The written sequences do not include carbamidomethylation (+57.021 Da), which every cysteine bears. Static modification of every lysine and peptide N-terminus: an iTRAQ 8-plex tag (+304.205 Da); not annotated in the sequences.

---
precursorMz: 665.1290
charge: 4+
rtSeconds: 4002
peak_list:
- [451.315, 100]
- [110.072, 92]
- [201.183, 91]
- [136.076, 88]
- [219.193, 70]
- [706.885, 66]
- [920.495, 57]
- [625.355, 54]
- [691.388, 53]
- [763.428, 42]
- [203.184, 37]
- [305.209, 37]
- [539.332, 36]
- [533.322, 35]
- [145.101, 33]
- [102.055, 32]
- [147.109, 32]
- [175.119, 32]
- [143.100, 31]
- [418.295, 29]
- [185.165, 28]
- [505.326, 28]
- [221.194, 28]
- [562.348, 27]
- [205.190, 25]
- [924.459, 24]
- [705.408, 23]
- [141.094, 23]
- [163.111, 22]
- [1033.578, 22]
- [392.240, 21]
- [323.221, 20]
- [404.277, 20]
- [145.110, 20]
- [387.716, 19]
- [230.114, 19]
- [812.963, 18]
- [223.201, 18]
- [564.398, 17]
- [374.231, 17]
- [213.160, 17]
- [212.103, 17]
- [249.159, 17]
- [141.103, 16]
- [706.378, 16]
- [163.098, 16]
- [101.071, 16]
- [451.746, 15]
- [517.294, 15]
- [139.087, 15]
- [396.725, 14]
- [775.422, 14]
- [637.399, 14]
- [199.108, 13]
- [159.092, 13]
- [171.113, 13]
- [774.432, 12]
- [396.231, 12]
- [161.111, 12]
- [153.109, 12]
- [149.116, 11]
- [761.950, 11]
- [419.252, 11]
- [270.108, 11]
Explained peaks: 175.119 (y1 +R), 539.332 (y6++), 625.355 (y8++ +GD), 706.885 (y9++ +Y), 763.428 (y10++ +L), 812.963 (y11++ +V), 392.240 (b1 +S), 505.326 (b2 +L), 562.348 (b3 +G), 691.388 (b4 +E), 920.495 (b6 +TQ), 1033.578 (b7 +L), 774.432 (b5-H2O), 101.071 (Q immonium), 102.055 (E immonium), 136.076 (Y immonium), 305.209 (whole tag)
Best hit: SLGETQLVLYGDVEELKR
How sure: very high, 99%
Runners-up: none in contention
Modifications: only the fixed ones
Error: -1.1 ppm
Protein's organism: Homo sapiens
Observed mass: 2656.487 Da

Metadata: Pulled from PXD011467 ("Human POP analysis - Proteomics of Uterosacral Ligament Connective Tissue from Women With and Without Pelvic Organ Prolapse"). The sample was obtained from Homo sapiens. Sample conditions: material: uterosacral ligament connective tissue. Digestion was done with trypsin. Tandem mass spectra were obtained on Q Exactive.